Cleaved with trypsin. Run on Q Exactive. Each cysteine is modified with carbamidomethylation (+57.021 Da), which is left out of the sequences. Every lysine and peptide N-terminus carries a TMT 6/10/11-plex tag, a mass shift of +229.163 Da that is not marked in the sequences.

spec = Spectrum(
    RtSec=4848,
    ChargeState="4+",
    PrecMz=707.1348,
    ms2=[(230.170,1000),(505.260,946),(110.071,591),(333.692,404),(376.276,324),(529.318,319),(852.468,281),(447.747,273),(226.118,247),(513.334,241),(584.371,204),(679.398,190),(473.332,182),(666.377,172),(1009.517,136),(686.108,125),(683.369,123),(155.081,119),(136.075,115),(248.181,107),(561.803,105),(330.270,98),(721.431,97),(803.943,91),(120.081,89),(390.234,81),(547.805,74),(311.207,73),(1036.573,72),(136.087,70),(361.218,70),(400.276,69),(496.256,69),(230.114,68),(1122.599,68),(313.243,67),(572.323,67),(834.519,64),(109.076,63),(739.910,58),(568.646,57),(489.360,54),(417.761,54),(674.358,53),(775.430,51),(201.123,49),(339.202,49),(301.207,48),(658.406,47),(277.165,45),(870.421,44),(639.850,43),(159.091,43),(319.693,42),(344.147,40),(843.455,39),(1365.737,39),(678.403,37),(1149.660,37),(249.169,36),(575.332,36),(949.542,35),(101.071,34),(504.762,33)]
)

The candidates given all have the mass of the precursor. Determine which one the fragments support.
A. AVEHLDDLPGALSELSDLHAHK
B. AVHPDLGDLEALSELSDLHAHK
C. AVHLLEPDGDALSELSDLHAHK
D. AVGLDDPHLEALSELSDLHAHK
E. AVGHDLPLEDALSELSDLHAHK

Best fit: A
The matched b and y ions number 31 for A, 19 for B, 19 for C, 19 for D and 19 for E.

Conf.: 99%
Peaks accounted for: 376.276 [y_1], 513.334 [y_2], 584.371 [y_3], 721.431 [y_4], 361.218 [y_4++], 834.519 [y_5], 417.761 [y_5++], 949.542 [y_6], 1036.573 [y_7], 1149.660 [y_8], 575.332 [y_8++], 639.850 [y_9++], 1365.737 [y_10], 683.369 [y_10++], 739.910 [y_11++], 775.430 [y_12++], 803.943 [y_13++], 852.468 [y_14++], 568.646 [y_14+++], 301.207 [b_1], 400.276 [b_2], 529.318 [b_3], 666.377 [b_4], 333.692 [b_4++], 390.234 [b_5++], 447.747 [b_6++], 1009.517 [b_7], 505.260 [b_7++], 1122.599 [b_8], 561.803 [b_8++], 674.358 [b_11++], 843.455 [y_14-H2O++], 496.256 [b_7-H2O++], 155.081 [internal PG], 201.123 [internal LS], 226.118 [internal PGA], 339.202 [internal LPGA], 344.147 [internal LDD], 110.071 [Imm-H], 230.170 [tag ion]